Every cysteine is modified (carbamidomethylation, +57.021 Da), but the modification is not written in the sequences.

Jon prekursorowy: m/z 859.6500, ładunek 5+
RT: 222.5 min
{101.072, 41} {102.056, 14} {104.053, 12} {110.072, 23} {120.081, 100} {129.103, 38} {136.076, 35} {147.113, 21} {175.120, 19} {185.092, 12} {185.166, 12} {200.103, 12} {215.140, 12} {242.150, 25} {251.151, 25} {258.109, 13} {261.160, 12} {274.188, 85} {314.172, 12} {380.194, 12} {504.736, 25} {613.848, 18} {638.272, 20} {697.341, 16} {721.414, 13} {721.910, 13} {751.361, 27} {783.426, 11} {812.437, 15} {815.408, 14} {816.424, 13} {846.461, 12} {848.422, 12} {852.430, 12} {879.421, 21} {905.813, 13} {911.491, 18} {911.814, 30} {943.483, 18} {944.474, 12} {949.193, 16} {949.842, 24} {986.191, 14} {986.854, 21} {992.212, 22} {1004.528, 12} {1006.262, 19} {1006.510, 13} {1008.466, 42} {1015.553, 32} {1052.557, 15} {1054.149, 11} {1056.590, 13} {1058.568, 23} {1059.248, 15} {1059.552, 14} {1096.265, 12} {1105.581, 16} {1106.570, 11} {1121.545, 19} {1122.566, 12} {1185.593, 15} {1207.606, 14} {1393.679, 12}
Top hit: LHEEEIQELQAQIQEQHVQIDVDVSKPDLTAALRDVR isolated at M+1, 0.85; else anything else, 0.15
Cleavages seen: 13 of 36
Protein match: Vimentin (VIM, P08670)
Position in protein: 237-273
Taxon: Homo sapiens
Observed mass: 4293.214 Da (M+1 peak)
Order not fixed by the main ion series: L1-H2, A11-I13, Q14-V24, S25-K26, P27-D35
Peak labels:
101.072,imm(Q)
102.056,imm(E)
110.072,imm(H)
175.120,y1
251.151,b2
274.188,y2
314.172,int(VDV)
380.194,b3
504.736,b8^2
613.848,y11^2
638.272,b5
721.414,y13^2
721.910,y13^2+i
751.361,b6
879.421,b7
911.491,y24^3
1008.466,b8
1015.553,y27^3
1121.545,b9

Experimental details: The origin of the sample is Homo sapiens. How were the ions fragmented? By HCD.